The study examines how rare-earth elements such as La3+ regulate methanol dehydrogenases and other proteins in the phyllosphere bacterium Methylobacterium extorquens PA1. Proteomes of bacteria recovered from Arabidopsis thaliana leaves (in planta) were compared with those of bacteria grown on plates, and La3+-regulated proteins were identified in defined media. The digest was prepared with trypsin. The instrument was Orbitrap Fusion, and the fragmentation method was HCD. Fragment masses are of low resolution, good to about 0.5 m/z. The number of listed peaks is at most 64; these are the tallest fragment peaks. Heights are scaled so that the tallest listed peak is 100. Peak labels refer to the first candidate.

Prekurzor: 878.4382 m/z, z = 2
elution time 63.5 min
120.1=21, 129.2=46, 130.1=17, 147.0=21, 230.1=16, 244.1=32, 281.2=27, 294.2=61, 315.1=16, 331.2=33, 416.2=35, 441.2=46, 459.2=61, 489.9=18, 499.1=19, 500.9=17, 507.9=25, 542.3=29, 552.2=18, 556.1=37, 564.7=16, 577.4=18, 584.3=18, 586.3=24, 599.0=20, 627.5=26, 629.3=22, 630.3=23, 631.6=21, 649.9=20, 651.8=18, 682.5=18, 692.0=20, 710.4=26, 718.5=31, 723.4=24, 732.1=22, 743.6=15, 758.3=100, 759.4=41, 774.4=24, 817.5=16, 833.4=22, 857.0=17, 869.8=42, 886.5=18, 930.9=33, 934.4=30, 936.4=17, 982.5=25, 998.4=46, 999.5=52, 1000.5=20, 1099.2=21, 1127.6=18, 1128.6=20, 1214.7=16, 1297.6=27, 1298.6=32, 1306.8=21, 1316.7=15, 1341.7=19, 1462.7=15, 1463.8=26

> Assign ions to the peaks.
[(147.0, "y1 +K"), (294.2, "y2 +F"), (441.2, "y3 +F"), (542.3, "y4 +T"), (999.5, "y8"), (1127.6, "y9 +Q"), (244.1, "b2 +SR"), (416.2, "b4 +GD"), (886.5, "b9"), (507.9, "b10^2 +Q"), (1214.7, "b12 +LS"), (1462.7, "b14 +TF"), (982.5, "y8-NH3"), (1297.6, "b13-H2O"), (1298.6, "b13-NH3"), (564.7, "y9^2 or b11^2"), (629.3, "b7 or y5"), (869.8, "prec-H2O^2"), (120.1, "F immonium"), (1000.5, "y8 13C")]

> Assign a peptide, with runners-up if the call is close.
SRGDGGVQEQLSTFFK - 99%

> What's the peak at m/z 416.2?
m/z: 416.2 | Ion: b4 | Description: the first 4 residues (SRGD), charge 1+

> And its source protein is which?
Inositol-3-phosphate synthase (BK022_13930, A0A1S1P4I2), residues 353 to 368.